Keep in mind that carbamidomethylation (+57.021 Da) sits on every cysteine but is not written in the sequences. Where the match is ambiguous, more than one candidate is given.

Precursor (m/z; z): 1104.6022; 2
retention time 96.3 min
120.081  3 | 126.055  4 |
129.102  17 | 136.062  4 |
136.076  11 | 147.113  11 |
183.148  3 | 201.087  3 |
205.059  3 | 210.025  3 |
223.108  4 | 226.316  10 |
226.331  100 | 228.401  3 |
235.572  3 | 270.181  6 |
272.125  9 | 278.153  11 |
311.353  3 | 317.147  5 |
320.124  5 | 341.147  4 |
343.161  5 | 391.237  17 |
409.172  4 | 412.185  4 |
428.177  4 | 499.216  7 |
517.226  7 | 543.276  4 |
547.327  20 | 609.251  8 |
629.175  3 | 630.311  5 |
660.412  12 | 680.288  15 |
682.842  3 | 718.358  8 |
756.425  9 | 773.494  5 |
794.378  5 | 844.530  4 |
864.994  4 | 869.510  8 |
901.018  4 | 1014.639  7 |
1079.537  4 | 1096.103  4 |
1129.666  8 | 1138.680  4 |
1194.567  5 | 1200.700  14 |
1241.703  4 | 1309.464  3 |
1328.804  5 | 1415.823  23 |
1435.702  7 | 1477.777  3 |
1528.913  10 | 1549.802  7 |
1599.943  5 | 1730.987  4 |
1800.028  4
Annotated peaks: 147.113 (y1 +K) | 278.153 (y2 +M) | 391.237 (y3 +L) | 547.327 (y5 +GV) | 660.412 (y6 +I) | 773.494 (y7 +I) | 844.530 (y8 +A) | 1014.639 (y10 +GL) | 1129.666 (y11 +D) | 1200.700 (y12 +A) | 1328.804 (y13 +K) | 1415.823 (y14 +S) | 1528.913 (y15 +I) | 1599.943 (y16 +A) | 864.994 (y17++ +E) | 1800.028 (y18 +A) | 409.172 (b4) | 609.251 (b6 +AE) | 680.288 (b7 +A) | 1079.537 (b11) | 1194.567 (b12 +D) | 682.842 (b14++ +GL) | 1435.702 (b15 +A) | 718.358 (b15++) | 129.102 (y1-H2O) | 320.124 (b3-H2O) | 223.108 (a2) | 201.087 (int(AE)) | 270.181 (int(IGV)) | 272.125 (int(AAE)) | 317.147 (int(SSAA)) | 343.161 (int(AAEA)) | 136.076 (Imm-Y)
Possible identities:
1) YSSAAEAISKADGLAIIGVLMK | very high, 99%
Modified residues: none
Elemental formula: C98H166N24O31S
Theoretical neutral mass: 2207.1872 Da
Matched intensity: 55%
Bonds covered: 16 of 21
Species: Rattus norvegicus
Measured neutral mass: 2207.190 Da
Stretches of unproven order: Y1-A4, G13-L14, G18-V19

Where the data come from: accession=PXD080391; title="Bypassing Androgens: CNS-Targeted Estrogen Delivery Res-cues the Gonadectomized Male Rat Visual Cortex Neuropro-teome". Sample: Rattus norvegicus. Sample details: strain: Brown Norway; material: visual cortex. Proteins were proteolysed with trypsin. Spectra from Orbitrap Exploris 480.